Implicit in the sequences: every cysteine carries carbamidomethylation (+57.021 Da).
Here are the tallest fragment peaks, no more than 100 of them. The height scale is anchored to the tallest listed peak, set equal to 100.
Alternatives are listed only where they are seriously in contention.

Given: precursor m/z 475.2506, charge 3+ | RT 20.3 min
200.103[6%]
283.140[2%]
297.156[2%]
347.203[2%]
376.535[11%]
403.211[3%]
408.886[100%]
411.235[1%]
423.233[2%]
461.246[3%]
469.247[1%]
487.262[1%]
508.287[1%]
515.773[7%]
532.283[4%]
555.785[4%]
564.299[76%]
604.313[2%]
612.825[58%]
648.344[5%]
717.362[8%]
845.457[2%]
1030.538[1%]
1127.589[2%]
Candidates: {"GAAPPGQKGQANATR": "99%"}
Modified residues: none
Chemical formula: C58H98N22O20
Monoisotopic mass: 1422.7328 Da
Bond coverage: 10 of 14
Precursor neutral mass: 1422.730 Da
Peak assignments: 200.103: b3 | 283.140: int. PGQ | 297.156: b4 | 347.203: y3 | 408.886: y12 3+ | 411.235: int. PGQK | 423.233: y8 2+ | 461.246: y4 | 469.247: precursor-H2O 3+ | 487.262: y9 2+ | 508.287: int. PPGQK | 515.773: y10 2+ | 532.283: y5 | 555.785: y11-NH3 2+ | 564.299: y11 2+ | 604.313: y12-NH3 2+ | 612.825: y12 2+ | 648.344: y13 2+ | 717.362: y7 | 845.457: y8 | 1030.538: y10 | 1127.589: y11

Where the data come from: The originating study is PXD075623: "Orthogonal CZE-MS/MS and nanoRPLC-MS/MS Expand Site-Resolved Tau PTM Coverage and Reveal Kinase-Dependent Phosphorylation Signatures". Species sampled: Homo sapiens. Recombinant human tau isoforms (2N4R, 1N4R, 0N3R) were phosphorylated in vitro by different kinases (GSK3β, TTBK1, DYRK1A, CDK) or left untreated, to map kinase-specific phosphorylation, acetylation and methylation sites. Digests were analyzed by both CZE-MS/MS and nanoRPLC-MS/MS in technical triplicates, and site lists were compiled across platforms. The sample: material: recombinant tau protein; treatment: GSK3β in vitro phosphorylation; tau isoform: 2N4R. Enzyme: trypsin. Instrument used: Orbitrap Exploris 480. Fragmentation used: HCD.